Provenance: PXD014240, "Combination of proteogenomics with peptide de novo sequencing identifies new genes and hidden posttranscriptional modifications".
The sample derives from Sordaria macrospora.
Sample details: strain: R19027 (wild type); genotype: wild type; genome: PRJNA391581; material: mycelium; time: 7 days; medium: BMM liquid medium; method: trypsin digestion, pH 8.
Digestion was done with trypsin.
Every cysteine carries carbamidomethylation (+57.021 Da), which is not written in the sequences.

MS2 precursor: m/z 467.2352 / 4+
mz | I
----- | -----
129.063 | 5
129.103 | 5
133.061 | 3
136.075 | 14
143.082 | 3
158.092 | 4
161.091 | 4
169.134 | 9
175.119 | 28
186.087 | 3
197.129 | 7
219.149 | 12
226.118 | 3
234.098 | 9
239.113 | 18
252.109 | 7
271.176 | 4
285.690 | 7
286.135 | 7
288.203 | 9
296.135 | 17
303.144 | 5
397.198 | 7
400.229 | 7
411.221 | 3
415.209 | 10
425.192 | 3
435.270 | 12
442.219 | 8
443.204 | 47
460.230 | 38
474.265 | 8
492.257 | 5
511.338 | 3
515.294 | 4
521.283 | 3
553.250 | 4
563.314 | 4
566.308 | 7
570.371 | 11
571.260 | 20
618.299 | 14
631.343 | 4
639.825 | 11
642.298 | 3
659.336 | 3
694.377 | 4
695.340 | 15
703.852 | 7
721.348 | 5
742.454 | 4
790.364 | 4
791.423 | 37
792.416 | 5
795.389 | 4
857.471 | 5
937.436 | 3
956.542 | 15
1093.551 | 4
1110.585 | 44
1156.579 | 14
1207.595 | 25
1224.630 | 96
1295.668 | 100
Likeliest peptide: HTGFQANYRPQMFIR - 99%
PTMs: none
Mass error: -2.0 ppm
Intensity explained: 68%
Cleavages seen: 13 of 14
From protein: Elongation factor Tu (SMACR_02588, A0A8S8ZRP3)
Residues: 411-425
Species: Sordaria macrospora
Stretches of unproven order: H1-T2
Assigned peaks:
ion	m/z
immonium Y	136.075
y1-NH3	158.092
y1	175.119
internal AN	186.087
internal PQ	226.118
b2	239.113
y2-NH3	271.176
b5++	286.135
y2	288.203
b3	296.135
a4	415.209
b4-H2O	425.192
y3	435.270
b4	443.204
y7++	474.265
b5-H2O	553.250
y4	566.308
b5	571.260
y10-NH3++	639.825
b6	642.298
y5	694.377
y11-NH3++	703.852
y6	791.423
y8-NH3	1093.551
y8	1110.585
y9-NH3	1207.595
y9	1224.630
y10	1295.668